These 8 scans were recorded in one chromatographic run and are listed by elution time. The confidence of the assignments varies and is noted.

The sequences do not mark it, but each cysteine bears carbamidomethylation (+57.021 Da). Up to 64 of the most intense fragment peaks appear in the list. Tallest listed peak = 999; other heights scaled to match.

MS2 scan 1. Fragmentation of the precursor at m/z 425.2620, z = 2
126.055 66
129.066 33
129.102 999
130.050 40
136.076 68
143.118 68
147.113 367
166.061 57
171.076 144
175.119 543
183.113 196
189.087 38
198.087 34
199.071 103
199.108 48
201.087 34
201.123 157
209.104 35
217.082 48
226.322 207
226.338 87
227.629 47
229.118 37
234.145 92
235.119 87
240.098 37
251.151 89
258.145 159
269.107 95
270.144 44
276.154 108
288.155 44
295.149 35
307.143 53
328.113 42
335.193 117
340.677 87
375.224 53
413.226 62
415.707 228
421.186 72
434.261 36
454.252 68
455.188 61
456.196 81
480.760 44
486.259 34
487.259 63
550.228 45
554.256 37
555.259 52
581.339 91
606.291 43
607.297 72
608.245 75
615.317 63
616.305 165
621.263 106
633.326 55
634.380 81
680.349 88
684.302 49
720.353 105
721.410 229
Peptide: no reliable match

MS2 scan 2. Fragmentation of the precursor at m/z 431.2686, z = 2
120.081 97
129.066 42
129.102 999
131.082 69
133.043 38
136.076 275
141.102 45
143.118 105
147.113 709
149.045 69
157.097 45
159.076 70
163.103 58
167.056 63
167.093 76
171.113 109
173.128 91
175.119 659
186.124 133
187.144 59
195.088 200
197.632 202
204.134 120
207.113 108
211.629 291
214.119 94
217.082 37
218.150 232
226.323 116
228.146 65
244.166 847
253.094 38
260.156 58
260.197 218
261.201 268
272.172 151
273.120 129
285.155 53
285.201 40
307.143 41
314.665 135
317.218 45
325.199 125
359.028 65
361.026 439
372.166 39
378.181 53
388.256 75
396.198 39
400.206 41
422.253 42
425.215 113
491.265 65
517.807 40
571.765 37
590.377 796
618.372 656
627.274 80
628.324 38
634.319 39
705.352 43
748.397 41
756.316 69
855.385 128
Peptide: RAPPPVPK
Posterior probability: 75%
Annotation:
- 129.102: y1-H2O
- 147.113: y1
- 211.629: b4(2+)
- 228.146: b2
- 244.166: y2
- 260.156: b5(2+)
- 325.199: b3
- 422.253: b4
- 590.377: a6
- 618.372: b6
Apparently also in the isolation window: IGHKVESDSYR (3+), giving b2 171.113, y1 175.119, y3 425.215, y5 627.274, y6 756.316, y7 855.385

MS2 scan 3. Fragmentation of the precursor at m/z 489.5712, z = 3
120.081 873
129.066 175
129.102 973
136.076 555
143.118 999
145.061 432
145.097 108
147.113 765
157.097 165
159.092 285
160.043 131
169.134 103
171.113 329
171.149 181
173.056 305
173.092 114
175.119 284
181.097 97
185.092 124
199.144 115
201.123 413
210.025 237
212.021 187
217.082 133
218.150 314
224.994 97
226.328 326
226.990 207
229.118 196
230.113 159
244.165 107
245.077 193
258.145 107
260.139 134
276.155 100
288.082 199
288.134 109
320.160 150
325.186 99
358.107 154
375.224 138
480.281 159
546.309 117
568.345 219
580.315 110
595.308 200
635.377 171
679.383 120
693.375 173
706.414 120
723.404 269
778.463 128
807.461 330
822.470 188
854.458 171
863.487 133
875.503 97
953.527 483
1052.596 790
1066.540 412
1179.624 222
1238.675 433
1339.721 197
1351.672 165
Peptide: unidentified

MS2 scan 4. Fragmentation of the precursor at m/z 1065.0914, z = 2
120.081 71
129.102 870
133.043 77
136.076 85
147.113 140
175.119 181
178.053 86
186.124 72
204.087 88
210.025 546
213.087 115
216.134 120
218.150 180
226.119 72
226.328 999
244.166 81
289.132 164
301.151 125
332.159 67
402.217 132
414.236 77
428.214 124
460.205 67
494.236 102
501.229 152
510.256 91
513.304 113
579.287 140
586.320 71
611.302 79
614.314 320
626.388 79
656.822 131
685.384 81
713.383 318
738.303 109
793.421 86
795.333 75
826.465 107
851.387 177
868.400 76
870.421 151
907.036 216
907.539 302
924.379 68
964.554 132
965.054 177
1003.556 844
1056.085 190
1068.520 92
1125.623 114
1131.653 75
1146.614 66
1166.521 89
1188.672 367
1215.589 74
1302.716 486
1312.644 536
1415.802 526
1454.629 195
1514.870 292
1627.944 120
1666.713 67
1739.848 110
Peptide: no peptide assigned
Seems to contain ions of: CKLEEMGFKDTDPDSKPFSLQETYEAK (3+), giving y1 147.113, y2 218.150, b2 289.132, b3 402.217, y4 510.256, y5 611.302, y7 868.400, y9 1068.520, y10 1215.589, y11 1312.644, b12 1454.629, b14 1666.713, y15 1739.848

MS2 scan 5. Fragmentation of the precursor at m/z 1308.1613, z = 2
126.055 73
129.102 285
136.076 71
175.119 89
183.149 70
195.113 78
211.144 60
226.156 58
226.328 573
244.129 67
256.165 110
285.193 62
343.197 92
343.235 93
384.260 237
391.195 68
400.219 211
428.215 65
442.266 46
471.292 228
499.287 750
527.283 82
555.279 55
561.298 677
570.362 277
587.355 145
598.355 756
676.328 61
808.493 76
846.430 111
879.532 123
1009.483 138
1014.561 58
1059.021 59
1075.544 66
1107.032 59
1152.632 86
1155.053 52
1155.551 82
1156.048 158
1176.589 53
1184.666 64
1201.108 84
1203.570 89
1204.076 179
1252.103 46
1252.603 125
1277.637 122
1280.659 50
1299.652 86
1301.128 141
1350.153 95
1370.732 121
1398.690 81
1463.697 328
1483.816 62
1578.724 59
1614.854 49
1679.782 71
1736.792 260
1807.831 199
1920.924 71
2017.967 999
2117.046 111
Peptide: no confident match

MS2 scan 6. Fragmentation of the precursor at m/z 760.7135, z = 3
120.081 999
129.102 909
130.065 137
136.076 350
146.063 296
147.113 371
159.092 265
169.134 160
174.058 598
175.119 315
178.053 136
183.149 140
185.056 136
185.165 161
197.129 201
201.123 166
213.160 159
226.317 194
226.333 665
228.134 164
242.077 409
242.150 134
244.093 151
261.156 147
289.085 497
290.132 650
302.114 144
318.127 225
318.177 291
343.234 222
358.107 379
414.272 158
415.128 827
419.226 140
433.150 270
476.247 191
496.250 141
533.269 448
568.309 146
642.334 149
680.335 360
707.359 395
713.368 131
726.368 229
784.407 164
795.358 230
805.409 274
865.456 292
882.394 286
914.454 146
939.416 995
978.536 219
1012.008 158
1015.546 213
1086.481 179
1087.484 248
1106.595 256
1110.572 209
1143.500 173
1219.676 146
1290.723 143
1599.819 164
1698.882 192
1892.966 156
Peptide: no peptide assigned
Seems to contain ions of: MWDLNSNQAIQIAQHDAPVK (3+), giving y1 147.113, b2 318.127, y3 343.234, y4 414.272, y8 865.456, y9 978.536, y10 1106.595, y11 1219.676, y12 1290.723

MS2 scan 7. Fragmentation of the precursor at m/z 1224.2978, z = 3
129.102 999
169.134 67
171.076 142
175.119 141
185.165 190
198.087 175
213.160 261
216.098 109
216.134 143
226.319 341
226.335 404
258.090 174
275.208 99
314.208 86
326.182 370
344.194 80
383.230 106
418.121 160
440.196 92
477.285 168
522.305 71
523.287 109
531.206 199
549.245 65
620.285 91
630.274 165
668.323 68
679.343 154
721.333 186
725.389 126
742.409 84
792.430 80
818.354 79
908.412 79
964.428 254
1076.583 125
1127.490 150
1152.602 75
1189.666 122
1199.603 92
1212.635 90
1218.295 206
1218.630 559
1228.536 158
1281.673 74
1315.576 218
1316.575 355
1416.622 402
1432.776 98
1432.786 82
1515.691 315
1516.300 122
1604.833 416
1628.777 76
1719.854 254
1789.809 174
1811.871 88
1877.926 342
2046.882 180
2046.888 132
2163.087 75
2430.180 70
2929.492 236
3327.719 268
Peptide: QSKPVTTPEEIAQVATISANGDKDIGNIISDAMKK as its M+1 isotope
Posterior probability: 90%
Order not shown by the fragments: Q1-S2, P4-T7, P8-A12, Q13-N20, G21-D22, K23-D24, G26-I28, S30-D31, A32-M33
Annotation:
- 129.102: y1-H2O
- 198.087: b2-H2O
- 216.098: b2
- 275.208: y2
- 326.182: b3-H2O
- 344.194: b3
- 477.285: y4
- 522.305: b5-H2O
- 523.287: b5-NH3
- 668.323: int(PEEIAQ)
- 679.343: y6
- 725.389: b7-NH3
- 742.409: b7
- 792.430: y7
- 1076.583: y10
- 1189.666: y11
- 1218.295: precursor-NH3(3+)
- 1218.630: precursor-NH3(3+) 13C
- 1281.673: b12
- 1432.786: y13
- 1604.833: y15
Apparently also in the isolation window: LVTSPCCIVTSTYGWTANMER (2+), giving y1 175.119, b2 213.160, b3 314.208, y4 549.245, y5 620.285, y6 721.333, b7 818.354, y8 964.428, y9 1127.490, y10 1228.536, y11 1315.576, y12 1416.622, y13 1515.691, y14 1628.777

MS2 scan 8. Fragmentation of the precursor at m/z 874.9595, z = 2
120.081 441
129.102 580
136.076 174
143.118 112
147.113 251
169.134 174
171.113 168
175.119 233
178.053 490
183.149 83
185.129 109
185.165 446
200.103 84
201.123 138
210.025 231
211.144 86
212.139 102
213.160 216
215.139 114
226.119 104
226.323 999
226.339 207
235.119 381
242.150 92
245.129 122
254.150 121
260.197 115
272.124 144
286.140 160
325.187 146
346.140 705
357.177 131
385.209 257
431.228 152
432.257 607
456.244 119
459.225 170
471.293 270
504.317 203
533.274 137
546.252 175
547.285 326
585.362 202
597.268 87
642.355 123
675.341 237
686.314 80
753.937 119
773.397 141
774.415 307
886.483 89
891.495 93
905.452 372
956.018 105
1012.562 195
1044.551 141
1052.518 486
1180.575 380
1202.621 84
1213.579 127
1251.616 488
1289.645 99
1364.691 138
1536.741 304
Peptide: no confident match

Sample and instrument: Taxonomy: Rattus norvegicus. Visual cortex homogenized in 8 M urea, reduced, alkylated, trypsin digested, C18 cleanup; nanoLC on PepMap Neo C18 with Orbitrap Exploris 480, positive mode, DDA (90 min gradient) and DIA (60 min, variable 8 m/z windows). Experimental condition: strain: Brown Norway; material: visual cortex. The proteins had been digested by trypsin. MS/MS acquired on Orbitrap Exploris 480.